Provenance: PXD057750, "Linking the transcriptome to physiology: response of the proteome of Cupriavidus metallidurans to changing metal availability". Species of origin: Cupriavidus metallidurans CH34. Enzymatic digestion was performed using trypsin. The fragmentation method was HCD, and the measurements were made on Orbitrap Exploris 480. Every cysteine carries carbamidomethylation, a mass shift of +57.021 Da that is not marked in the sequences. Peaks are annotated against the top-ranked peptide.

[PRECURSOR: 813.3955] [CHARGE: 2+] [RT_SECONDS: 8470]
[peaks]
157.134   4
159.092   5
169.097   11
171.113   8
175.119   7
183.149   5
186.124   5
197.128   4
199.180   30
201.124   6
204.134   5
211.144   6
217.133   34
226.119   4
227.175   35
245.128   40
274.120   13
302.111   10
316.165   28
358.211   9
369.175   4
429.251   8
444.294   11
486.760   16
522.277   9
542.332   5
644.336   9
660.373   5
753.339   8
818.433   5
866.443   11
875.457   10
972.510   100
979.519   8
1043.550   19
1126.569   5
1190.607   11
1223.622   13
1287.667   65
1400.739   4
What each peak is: {"y_2": 204.13, "y_7": 753.34, "y_8": 866.44, "y_9": 979.52, "y_10": 1126.57, "y_11": 1223.62, "b_2": 302.11, "y_2-H2O": 186.12, "a_2": 274.12, "Imm-W": 159.09}
Peptide call: DWTPFLLTGDEFGK
Certainty: 0.90
Runners-up: none
PTMs: none
Chemical formula: C77H108N16O23
Calculated monoisotopic mass: 1624.7773 Da
Source protein: Periplasmic tricarboxylate binding receptor (TctC) (tctC, Q1LHF5)
Residues: 289-302
Measured neutral mass: 1624.776 Da
Residues whose order the peaks leave open: D1-W2, T8-F12, G13-K14